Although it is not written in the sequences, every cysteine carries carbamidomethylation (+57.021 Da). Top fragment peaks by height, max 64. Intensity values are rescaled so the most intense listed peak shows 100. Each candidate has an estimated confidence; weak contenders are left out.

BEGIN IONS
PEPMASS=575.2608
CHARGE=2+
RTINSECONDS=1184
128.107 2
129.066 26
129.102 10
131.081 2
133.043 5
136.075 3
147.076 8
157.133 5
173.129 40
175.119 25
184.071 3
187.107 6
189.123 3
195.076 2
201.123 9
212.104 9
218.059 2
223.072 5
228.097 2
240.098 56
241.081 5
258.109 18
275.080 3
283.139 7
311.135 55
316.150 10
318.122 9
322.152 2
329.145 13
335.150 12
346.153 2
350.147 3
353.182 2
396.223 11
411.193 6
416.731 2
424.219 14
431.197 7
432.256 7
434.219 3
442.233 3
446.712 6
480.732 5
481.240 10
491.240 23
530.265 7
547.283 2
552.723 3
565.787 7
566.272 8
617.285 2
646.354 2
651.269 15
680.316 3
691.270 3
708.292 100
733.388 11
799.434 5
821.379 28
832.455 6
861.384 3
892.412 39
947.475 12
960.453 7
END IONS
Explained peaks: {"imm(C(cam))": 133.043, "y1": 175.119, "int. GC": 218.059, "b2-H2O": 240.098, "b2-NH3": 241.081, "b2": 258.109, "int. GCG": 275.080, "b3-H2O": 311.135, "y2-NH3": 318.122, "b3": 329.145, "y2": 335.150, "y7++": 411.193, "b4-H2O": 424.219, "y3": 434.219, "b4": 442.233, "y8++": 446.712, "b5-H2O": 481.240, "y4": 491.240, "y5": 651.269, "y6-NH3": 691.270, "y6": 708.292, "y7": 821.379, "y8": 892.412}
Match: EQALGCGVCR
Probability: 99%
Next best: -
Chemical formula: C44H76N16O16S2 | Monoisotopic mass: 1148.5067 Da | Explained intensity: 63% | Cleavages seen: 8 of 9 | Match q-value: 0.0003 | Taxon: Dictyostelium discoideum | Observed mass: 1148.507 Da

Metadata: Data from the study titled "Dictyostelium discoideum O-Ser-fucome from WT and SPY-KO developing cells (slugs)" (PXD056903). The sample comes from Dictyostelium discoideum. Sample conditions: strain: AX3; genotype: wild type; treatment: immunoprecipitation with anti-O-Ser-fucose antibody; extract: anti-FOS immunoprecipitate. Protease: trypsin. Measured on Q Exactive Plus (HCD).